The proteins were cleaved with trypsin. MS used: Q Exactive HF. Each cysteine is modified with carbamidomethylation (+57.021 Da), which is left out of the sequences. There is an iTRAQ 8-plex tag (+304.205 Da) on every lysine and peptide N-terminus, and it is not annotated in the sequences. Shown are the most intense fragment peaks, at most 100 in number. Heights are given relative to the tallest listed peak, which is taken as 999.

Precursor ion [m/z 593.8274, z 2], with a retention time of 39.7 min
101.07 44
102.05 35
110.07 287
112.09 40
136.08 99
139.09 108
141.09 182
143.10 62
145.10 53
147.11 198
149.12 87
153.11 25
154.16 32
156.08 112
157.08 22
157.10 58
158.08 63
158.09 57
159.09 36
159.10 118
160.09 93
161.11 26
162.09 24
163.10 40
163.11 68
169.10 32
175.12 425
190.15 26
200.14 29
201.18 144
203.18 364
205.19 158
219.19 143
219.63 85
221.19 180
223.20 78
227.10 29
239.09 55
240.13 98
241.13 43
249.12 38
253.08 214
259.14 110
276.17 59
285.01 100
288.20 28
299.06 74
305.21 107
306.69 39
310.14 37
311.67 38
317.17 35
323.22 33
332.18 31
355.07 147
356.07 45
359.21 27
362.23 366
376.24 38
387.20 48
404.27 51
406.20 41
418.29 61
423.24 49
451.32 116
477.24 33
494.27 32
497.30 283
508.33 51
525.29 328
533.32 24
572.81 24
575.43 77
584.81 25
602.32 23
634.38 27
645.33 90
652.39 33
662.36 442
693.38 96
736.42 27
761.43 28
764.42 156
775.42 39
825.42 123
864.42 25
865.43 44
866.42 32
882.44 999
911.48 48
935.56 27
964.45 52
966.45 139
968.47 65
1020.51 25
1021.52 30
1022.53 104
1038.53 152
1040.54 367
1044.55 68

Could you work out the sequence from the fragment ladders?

With a charge of 2+, the precursor at m/z 593.8274 amounts to 1185.640 Da as a neutral molecule.

y series, C-terminal end first, starting from the mass of water plus a proton (19.018):
y1 175.12: +156.10 = R
y2 276.17: +101.05 = T
y3 423.24: +147.07 = F
y4 494.27: +71.03 = A
y6 662.36: +168.09 = a mass that would fit A + P
y7 825.42: +163.06 = Y
From the last y ion to the intact peptide (MH+): 361.23 = G with the terminal +304.21

b series, reading in from the N-terminus, initial value a proton (1.007):
b1 362.23: +361.22 = G with the terminal +304.21
b2 525.29: +163.06 = Y
b4 693.38: +168.09 = a mass that would fit A + P
b5 764.42: +71.04 = A
b6 911.48: +147.06 = F
The gap from the last b ion to the whole peptide (MH+, less water) is 257.16, which corresponds to a mass that would fit R + T

Reading, N- to C-terminus: GY{168.09}AFTR (unresolved stretches are given as masses).

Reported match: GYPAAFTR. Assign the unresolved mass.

168.09: PA, 168.090 by calculation
The whole peptide comes to 1185.645 Da, against 1185.640 measured.

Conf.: very strong
What each peak is: 175.12 -> y1, 276.17 -> y2, 423.24 -> y3, 494.27 -> y4, 662.36 -> y6, 825.42 -> y7, 362.23 -> b1, 525.29 -> b2, 693.38 -> b4, 764.42 -> b5, 911.48 -> b6, 158.09 -> y1-NH3, 259.14 -> y2-NH3, 406.20 -> y3-NH3, 477.24 -> y4-NH3, 645.33 -> y6-NH3, 497.30 -> a2, 736.42 -> a5, 584.81 -> precursor-H2O++, 240.13 -> internal-PAA, 387.20 -> internal-PAAF, 112.09 -> immonium R-NH3, 136.08 -> immonium Y